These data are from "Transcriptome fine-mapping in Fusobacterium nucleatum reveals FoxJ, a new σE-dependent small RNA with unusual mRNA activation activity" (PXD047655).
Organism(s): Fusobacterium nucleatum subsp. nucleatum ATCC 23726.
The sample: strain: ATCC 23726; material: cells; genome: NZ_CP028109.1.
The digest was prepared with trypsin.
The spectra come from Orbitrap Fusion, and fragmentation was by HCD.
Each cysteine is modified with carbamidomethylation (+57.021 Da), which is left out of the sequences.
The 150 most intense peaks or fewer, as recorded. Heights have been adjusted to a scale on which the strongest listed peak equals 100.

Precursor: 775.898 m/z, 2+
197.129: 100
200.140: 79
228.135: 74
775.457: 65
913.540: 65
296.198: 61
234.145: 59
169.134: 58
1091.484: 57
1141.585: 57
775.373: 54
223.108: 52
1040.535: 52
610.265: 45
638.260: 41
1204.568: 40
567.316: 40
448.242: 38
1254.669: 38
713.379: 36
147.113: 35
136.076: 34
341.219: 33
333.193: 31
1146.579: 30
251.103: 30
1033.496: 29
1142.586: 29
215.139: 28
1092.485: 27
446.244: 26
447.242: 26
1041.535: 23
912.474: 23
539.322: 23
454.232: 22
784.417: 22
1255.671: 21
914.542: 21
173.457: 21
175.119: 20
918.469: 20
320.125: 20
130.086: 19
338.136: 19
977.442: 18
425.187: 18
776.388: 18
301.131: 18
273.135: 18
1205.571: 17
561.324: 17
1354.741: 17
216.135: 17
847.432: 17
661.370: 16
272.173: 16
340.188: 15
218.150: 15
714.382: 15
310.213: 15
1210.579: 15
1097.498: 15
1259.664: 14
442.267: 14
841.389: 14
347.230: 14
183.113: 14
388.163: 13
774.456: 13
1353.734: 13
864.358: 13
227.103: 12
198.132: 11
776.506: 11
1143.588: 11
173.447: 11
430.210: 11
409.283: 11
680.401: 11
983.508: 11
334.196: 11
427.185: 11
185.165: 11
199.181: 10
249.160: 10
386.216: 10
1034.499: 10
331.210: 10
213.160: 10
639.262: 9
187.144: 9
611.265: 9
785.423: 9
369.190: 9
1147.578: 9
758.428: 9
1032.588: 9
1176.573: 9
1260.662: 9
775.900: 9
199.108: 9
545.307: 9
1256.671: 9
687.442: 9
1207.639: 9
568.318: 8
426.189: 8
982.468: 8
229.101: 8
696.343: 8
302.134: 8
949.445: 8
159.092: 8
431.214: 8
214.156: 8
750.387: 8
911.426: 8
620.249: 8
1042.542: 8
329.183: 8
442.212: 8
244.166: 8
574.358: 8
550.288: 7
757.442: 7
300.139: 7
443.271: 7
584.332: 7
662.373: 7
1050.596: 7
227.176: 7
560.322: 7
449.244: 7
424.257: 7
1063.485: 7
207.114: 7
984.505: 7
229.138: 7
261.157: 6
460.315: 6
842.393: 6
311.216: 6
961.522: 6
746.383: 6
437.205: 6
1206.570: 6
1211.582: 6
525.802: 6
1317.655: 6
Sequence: SYSYHPEINLISK
Assignment confidence: 99%
Chemical formula: C71H107N17O22 | Calculated monoisotopic mass: 1549.7777 Da | Backbone bonds with an ion: 10 of 12 | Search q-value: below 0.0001 | Taxon: Fusobacterium nucleatum | Measured neutral mass: 1549.781 Da | Residues whose order the peaks leave open: S1-Y2, P6-E7
Fragment ions: 147.113 y1, 234.145 y2, 347.230 y3, 460.315 y4, 574.358 y5, 687.442 y6, 913.540 y8, 1050.596 y9, 525.802 y9++, 251.103 b2, 338.136 b3, 638.260 b5, 864.358 b7, 977.442 b8, 1091.484 b9, 1204.568 b10, 1317.655 b11, 130.086 y1-NH3, 216.135 y2-H2O, 1032.588 y9-H2O, 320.125 b3-H2O, 620.249 b5-H2O, 223.108 a2, 610.265 a5, 949.445 a8, 1063.485 a9, 1176.573 a10, 775.900 precursor++, 340.188 int(PEI), 341.219 int(INL), 388.163 int(SYH), 454.232 int(PEIN), 567.316 int(PEINL), 680.401 int(PEINLI), 136.076 imm(Y), 568.318 int(PEINL) isotope, 611.265 a5 isotope, 639.262 b5 isotope, 914.542 y8 isotope, 1092.485 b9 isotope, 1205.571 b10 isotope, 1206.570 b10 2nd isotope